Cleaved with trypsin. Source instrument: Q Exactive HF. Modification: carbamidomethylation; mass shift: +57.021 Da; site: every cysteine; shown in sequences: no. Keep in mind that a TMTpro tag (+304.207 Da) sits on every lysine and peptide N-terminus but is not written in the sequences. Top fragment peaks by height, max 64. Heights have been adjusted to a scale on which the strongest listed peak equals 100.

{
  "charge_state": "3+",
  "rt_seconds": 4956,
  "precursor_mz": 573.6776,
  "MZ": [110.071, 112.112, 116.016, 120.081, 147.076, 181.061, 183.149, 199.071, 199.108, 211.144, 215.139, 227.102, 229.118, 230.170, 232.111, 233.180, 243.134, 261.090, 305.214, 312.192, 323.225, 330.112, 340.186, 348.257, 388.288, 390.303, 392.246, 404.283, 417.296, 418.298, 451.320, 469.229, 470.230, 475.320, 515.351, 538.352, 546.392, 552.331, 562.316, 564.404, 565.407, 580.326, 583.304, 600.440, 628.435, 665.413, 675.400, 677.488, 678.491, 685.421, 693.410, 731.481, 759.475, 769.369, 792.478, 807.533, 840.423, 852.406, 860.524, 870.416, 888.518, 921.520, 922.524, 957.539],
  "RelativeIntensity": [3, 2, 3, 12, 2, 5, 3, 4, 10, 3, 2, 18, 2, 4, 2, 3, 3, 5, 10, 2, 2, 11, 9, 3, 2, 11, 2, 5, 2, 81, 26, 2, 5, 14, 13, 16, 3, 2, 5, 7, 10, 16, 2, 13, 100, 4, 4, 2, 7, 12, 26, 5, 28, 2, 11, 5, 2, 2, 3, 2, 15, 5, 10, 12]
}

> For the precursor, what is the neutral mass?
1718.011 Da, i.e. (m/z − 1.00728) × 3.

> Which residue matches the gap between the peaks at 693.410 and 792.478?
Observed difference: 99.068. Matching residue: valine (V). Residue mass: 99.068.

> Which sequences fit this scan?
SSTIVEIFSK
How sure: very strong

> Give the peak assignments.
451.320: y(1), 538.352: y(2), 685.421: y(3), 392.246: b(1), 580.326: b(3), 693.410: b(4), 792.478: b(5), 921.520: b(6), 562.316: b(3)-18, 675.400: b(4)-18, 552.331: a(3), 665.413: a(4), 120.081: immonium F, 305.214: intact tag

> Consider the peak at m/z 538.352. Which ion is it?
m/z 538.352: y(2), the last 2 residues (SK), charge 1+.